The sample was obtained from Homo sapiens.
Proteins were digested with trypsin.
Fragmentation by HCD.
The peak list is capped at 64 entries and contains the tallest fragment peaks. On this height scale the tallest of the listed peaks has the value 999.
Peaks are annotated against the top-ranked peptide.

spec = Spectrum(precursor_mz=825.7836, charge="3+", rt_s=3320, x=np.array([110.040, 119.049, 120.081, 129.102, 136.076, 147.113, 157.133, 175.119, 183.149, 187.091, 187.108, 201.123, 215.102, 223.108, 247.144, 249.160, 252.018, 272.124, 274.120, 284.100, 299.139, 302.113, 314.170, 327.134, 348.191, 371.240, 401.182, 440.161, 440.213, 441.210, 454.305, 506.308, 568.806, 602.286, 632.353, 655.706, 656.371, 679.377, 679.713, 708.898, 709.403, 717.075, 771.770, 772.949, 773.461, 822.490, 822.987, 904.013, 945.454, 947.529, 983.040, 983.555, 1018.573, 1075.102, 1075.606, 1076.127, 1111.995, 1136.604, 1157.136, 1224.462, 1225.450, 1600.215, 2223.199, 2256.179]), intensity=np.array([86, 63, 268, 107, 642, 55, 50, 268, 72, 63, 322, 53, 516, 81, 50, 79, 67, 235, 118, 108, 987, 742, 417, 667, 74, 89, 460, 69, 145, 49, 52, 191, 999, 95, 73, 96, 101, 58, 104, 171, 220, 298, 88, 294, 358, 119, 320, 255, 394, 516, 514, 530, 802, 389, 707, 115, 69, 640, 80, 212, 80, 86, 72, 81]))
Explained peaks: [(175.119, "y_1 +R"), (371.240, "y_3 +PV"), (506.308, "y_10++"), (708.898, "y_13++ +YLE"), (772.949, "y_14++ +K"), (822.490, "y_15++ +V"), (904.013, "y_16++ +Y"), (947.529, "y_17++ +S"), (983.040, "y_18++ +A"), (1018.573, "y_19++ +A"), (679.377, "y_19+++"), (1075.102, "y_20++ +I"), (717.075, "y_20+++"), (327.134, "b_2 +YY"), (440.213, "b_3 +I"), (299.139, "a_2"), (348.191, "YIA internal"), (136.076, "Imm-Y"), (679.713, "y_19+++ 13C"), (709.403, "y_13++ 13C"), (1075.606, "y_20++ 13C")]
Assignment: YYIAASYVKYLESAGARVVPVR [near certain, 99%]
Mods: none | Molecular formula: C116H179N29O31 | Monoisotopic mass: 2474.3322 Da | Precursor mass error: -1.3 ppm | Backbone bonds with an ion: 11 of 21 | Observed mass: 2474.329 Da | Order taken from the database: Y10-E12, S13-V19, P20-V21